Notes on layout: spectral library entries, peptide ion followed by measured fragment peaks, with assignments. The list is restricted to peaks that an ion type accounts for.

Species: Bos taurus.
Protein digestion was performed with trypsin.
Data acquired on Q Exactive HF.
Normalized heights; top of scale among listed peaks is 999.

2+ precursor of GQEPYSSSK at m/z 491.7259
70.07	168	immonium P
84.08	257	immonium K-NH3
101.07	166	immonium Q
102.05	100	immonium E
129.10	436	y1-H2O
130.09	108	y1-NH3
136.08	128	immonium Y
147.11	276	y1
169.06	585	b2-NH3
186.09	999	b2
298.10	146	b3-NH3
315.13	193	b3
334.66	101	y6^2
408.21	122	y4
571.27	135	y5
668.32	672	y6
797.37	85	y7
Probability: 0.99

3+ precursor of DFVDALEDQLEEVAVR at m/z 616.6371
143.12	196	internal-VA-CO
159.08	90	internal-DA-CO
171.11	107	internal-VA
175.12	258	y1
187.07	174	internal-DA
235.11	877	a2
244.09	128	internal-DQ
263.10	525	b2
274.19	124	y2
286.14	127	internal-VDA
345.22	336	y3
362.17	120	b3
444.29	332	y4
548.23	147	b5
573.34	433	y5
661.31	143	b6
702.38	999	y6
815.46	317	y7
926.50	103	y8-NH3
1058.54	165	y9
1187.59	179	y10
Probability: 0.99

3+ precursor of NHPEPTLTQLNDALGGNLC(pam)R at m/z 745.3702
175.12	173	y1
252.11	143	b2
436.71	168	b8-H2O^2
500.74	141	b9-H2O^2
576.28	128	y4
680.83	117	b12^2
690.33	999	y6
789.39	330	b7
803.42	405	y7
874.46	206	y8
890.42	125	b8
989.48	147	y9
1018.49	214	b9
1103.52	333	y10
Probability: 0.99

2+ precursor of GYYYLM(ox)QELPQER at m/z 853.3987
136.08	593	immonium Y
175.12	209	y1
193.10	165	a2
221.09	136	b2
258.11	78	internal-QE
299.14	109	internal-YY-CO
327.13	103	internal-YY
384.15	392	b3
529.27	999	y4
642.36	383	y5
771.40	193	y6
882.42	118	y7-NH3
899.46	312	y7
982.49	229	y8-CH4SO
1046.49	338	y8
1095.58	218	y9-CH4SO
1159.57	251	y9
1258.64	117	y10-CH4SO
Probability: 0.99